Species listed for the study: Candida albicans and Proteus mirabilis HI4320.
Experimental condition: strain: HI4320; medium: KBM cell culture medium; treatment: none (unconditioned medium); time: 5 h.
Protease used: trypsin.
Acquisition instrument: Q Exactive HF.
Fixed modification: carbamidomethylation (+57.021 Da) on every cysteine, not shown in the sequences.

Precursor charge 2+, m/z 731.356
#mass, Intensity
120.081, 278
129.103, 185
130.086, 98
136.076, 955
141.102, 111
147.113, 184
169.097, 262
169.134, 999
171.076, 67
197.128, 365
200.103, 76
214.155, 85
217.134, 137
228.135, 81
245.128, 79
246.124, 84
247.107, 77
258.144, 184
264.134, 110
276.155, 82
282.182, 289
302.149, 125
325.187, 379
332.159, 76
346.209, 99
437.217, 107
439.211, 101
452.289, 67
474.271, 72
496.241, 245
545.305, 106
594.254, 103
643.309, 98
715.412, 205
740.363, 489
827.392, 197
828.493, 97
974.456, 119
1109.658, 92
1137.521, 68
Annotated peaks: 120.08 (immonium F) | 129.10 (y1-H2O) | 130.09 (y1-NH3) | 136.08 (immonium Y) | 147.11 (y1) | 169.13 (a2) | 197.13 (b2) | 217.13 (int. PF-CO) | 228.14 (int. VQ) | 245.13 (int. PF) | 258.14 (y2-H2O) | 276.16 (y2) | 302.15 (int. PFG) | 325.19 (b3) | 332.16 (int. FSP) | 439.21 (y3) | 496.24 (y4) | 594.25 (int. PFGYE) | 643.31 (y5) | 740.36 (y6) | 827.39 (y7) | 974.46 (y8) | 1137.52 (y9)
Ranked matches: {"PVQYFSPFGYEK": "high"}
Modifications: none; Formula: C72H96N14O19; Theoretical neutral mass: 1460.6976 Da; Share of listed intensity explained: 74%; Cleavages seen: 10 of 11; Protein's organism: Proteus mirabilis; Precursor neutral mass: 1460.697 Da